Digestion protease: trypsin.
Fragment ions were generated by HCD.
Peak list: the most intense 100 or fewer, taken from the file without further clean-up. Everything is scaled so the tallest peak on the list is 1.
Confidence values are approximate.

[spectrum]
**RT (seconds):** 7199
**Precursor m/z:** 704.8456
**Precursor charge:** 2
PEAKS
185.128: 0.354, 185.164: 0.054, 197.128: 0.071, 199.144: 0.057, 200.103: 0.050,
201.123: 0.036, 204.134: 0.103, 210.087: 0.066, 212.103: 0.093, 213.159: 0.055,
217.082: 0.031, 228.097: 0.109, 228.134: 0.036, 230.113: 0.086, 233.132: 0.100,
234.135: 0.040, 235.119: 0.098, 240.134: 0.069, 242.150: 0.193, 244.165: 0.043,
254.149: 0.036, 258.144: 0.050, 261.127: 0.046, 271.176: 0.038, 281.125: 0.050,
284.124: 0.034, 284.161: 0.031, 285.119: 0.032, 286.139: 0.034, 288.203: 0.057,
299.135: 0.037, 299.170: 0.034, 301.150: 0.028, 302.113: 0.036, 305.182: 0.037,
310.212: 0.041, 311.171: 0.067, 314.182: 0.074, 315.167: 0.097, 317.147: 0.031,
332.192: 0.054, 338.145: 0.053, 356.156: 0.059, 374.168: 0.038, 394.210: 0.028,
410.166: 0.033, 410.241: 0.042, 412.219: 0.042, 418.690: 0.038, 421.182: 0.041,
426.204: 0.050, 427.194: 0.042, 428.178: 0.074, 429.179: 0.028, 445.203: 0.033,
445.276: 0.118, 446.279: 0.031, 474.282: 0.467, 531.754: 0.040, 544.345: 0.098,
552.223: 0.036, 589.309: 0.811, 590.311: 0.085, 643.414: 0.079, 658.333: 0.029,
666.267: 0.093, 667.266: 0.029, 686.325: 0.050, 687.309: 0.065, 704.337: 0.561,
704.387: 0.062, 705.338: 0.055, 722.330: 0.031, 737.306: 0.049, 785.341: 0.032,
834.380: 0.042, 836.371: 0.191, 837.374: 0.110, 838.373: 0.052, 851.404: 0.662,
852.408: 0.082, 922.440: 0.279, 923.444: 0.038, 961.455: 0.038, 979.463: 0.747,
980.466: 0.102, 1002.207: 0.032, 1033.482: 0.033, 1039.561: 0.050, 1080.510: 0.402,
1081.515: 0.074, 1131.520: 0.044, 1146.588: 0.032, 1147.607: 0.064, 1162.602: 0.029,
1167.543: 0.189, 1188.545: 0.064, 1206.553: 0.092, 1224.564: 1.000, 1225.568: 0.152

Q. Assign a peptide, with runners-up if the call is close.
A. AIGSTGAFN[Deamidated]DWIR
P(correct): 98%

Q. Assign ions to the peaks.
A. 185.128 (b2) | 212.103 (int(TGA-H2O)) | 230.113 (int(TGA)) | 240.134 (int(IGS-H2O)) | 242.150 (b3) | 258.144 (int(IGS)) | 271.176 (y2-NH3) | 288.203 (y2) | 302.113 (int(DW)) | 311.171 (b4-H2O) | 317.147 (int(STGA)) | 412.219 (b5-H2O) | 426.204 (y6++) | 474.282 (y3) | 531.754 (y9-H2O++) | 589.309 (y4) | 590.311 (y4 13C) | 686.325 (y5-H2O) | 687.309 (y5-NH3) | 834.380 (y6-NH3) | 851.404 (y6) | 852.408 (y6 13C) | 922.440 (y7) | 923.444 (y7 13C) | 961.455 (y8-H2O) | 979.463 (y8) | 980.466 (y8 13C) | 1080.510 (y9) | 1081.515 (y9 13C) | 1167.543 (y10) | 1206.553 (y11-H2O) | 1224.564 (y11) | 1225.568 (y11 13C)

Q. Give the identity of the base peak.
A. mz=1224.564; ion=y11; description=the last 11 residues (GSTGAFNDWIR), charge 1+

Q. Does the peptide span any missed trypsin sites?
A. No, none.